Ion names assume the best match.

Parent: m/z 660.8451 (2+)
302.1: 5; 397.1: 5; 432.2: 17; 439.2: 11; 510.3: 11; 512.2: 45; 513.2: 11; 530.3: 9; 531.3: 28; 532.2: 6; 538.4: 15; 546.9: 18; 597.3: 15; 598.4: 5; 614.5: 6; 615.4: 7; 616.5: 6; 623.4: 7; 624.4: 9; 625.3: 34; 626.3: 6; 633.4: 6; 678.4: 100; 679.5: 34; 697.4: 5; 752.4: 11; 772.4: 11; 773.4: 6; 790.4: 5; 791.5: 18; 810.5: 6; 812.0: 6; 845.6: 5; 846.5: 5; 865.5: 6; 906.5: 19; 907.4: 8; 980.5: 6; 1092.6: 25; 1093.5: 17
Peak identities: 397.1: b3-H2O | 432.2: y4 | 512.2: b4-H2O | 513.2: b4-H2O M+1 | 530.3: b4 | 531.3: y5 | 532.2: y5 M+1 | 546.9: y9^2 | 615.4: a5 | 625.3: b5-H2O | 626.3: b5-H2O M+1 | 678.4: y6 | 679.5: y6 M+1 | 772.4: b6-H2O | 790.4: b6 | 791.5: y7 | 906.5: y8 | 907.4: y8 M+1 | 1092.6: y9 | 1093.5: y9 M+1
Sequences that fit: {"EVWDIFVDVAK": "99%"}
PTMs: none
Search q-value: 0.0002
Source protein: ARM-like helical domain-containing protein (TCDM_01035, V5BAD3)
Position in protein: 839-849
Protein's organism: Trypanosoma cruzi
Precursor neutral mass: 1319.676 Da

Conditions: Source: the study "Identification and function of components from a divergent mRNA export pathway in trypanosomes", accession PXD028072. The analysed material came from Trypanosoma cruzi Dm28c. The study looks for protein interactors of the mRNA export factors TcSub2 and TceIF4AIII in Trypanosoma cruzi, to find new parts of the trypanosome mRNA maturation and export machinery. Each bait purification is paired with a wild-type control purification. The sample: strain: Dm28c; genotype: wild type. Digestion was done with trypsin. Acquired on LTQ Orbitrap XL ETD. Low-resolution MS/MS; allow 0.5 m/z on fragment masses.